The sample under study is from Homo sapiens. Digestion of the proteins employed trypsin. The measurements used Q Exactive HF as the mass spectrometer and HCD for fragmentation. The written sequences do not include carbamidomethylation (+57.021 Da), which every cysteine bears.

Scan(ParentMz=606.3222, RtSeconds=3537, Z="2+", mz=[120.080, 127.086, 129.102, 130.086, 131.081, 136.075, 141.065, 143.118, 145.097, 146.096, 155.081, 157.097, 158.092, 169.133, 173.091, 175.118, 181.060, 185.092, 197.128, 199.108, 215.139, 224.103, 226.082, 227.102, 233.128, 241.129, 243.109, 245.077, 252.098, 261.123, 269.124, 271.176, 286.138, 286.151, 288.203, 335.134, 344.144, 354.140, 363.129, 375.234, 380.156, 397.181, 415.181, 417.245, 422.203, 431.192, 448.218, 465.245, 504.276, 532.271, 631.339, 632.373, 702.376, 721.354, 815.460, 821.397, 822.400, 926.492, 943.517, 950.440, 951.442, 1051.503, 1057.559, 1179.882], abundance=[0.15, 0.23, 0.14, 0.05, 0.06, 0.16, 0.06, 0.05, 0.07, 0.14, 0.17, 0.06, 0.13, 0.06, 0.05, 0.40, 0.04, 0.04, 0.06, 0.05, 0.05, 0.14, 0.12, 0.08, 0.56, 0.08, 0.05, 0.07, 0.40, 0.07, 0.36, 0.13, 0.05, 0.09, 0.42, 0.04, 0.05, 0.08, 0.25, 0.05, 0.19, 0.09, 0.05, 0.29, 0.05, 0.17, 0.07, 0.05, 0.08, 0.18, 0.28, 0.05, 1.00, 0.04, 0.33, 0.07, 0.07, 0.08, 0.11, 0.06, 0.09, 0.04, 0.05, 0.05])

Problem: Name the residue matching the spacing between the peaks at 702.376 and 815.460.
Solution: The separation is 113.084, consistent with leucine or isoleucine (L/I) at residue mass 113.084.

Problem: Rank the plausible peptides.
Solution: (+26)-QNQIAVDEIR
How sure: probable, 90%

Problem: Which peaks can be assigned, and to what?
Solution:
a1	127.086
b1	155.081
y1-NH3	158.092
y1	175.118
a2	241.129
internal NQ	243.109
internal DE	245.077
b2-NH3	252.098
b2	269.124
y2-NH3	271.176
internal AVD	286.138
y2	288.203
internal VDE	344.144
b3-NH3	380.156
b3	397.181
internal AVDE	415.181
y3	417.245
y4	532.271
y5	631.339
y6	702.376
y7	815.460
y8-NH3	926.492
y8	943.517
y9	1057.559

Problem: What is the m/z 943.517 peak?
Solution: The identity of the m/z 943.517 peak is y8: the last 8 residues (QIAVDEIR), charge 1+.